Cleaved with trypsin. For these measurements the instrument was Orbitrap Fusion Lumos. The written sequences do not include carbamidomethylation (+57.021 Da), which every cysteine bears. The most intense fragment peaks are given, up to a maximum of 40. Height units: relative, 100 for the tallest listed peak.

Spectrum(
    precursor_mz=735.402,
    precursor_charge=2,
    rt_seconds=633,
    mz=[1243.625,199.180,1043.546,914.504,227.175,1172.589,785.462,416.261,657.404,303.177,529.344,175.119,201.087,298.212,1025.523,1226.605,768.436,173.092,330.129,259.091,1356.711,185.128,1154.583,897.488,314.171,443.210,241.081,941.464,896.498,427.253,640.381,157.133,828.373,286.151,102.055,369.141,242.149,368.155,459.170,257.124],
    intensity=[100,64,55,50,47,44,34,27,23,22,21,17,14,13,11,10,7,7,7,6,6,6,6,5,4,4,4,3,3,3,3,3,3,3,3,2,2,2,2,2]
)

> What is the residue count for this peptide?
The peptide is 12 residues long.

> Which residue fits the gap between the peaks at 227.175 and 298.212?
With a residue mass of 71.037, alanine (A) matches the gap of 71.037.

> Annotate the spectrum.
175.119	y1
303.177	y2
416.261	y3
529.344	y4
657.404	y5
785.462	y6
914.504	y7
1043.546	y8
1172.589	y9
1243.625	y10
1356.711	y11
227.175	b2
298.212	b3
427.253	b4
941.464	b8
286.151	y2-NH3
640.381	y5-NH3
768.436	y6-NH3
896.498	y7-H2O
1154.583	y9-H2O
1226.605	y10-NH3
199.180	a2
157.133	internal LA-CO
173.092	internal AE-CO
185.128	internal LA
201.087	internal AE
241.081	internal EE-H2O
242.149	internal QL
257.124	internal QQ
259.091	internal EE
314.171	internal LAE
330.129	internal AEE
443.210	internal LAEE
459.170	internal AEEE
102.055	E immonium

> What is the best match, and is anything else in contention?
LLAEEEQQLLQR (0.99)

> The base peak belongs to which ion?
Peak at m/z 1243.625, assigned y10: the last 10 residues (AEEEQQLLQR), charge 1+.

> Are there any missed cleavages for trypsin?
No missed sites.

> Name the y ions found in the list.
y1, y2, y3, y4, y5, y6, y7, y8, y9, y10 and y11.

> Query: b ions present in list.
b2, b3, b4 and b8.